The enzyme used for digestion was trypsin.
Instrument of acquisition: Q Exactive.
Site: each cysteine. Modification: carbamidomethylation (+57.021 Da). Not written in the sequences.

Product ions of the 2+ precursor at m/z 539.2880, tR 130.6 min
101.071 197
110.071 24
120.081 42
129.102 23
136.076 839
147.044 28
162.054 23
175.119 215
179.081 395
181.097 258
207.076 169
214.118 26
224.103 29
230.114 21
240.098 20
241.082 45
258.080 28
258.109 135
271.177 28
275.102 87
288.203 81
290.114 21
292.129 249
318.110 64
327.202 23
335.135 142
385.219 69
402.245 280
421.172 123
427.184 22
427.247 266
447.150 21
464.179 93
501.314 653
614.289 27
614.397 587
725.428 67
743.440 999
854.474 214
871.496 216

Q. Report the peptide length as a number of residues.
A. The peptide is 8 residues long.

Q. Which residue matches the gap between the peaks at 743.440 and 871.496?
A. The spacing of 128.056 matches glutamine (Q), whose residue mass is 128.059.

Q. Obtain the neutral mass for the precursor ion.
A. 1076.561 Da; that is (m/z − 1.00728) times 2.

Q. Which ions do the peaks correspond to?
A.
101.071	Imm-Q
136.076	Imm-Y
175.119	y1
179.081	a1
207.076	b1
214.118	internal VN
230.114	internal QE-CO
240.098	internal QE-H2O
258.109	internal QE
271.177	y2-NH3
288.203	y2
318.110	b2-NH3
327.202	internal IVN
335.135	b2
385.219	y3-NH3
402.245	y3
427.247	y7-H2O++
447.150	b3-NH3
464.179	b3
501.314	y4
614.397	y5
725.428	y6-H2O
743.440	y6
854.474	y7-NH3
871.496	y7

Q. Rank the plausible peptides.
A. [Carbamyl]-YQEIVNIR 0.85; or other 0.15

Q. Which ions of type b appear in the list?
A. b1, b2 and b3.

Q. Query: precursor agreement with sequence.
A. Theoretical m/z 539.2880; mass error 0.0 ppm.

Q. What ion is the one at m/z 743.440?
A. Peak at m/z 743.440, assigned y6: the last 6 residues (EIVNIR), charge 1+.

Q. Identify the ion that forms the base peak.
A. Peak m/z 743.440 -> y6: the last 6 residues (EIVNIR), charge 1+.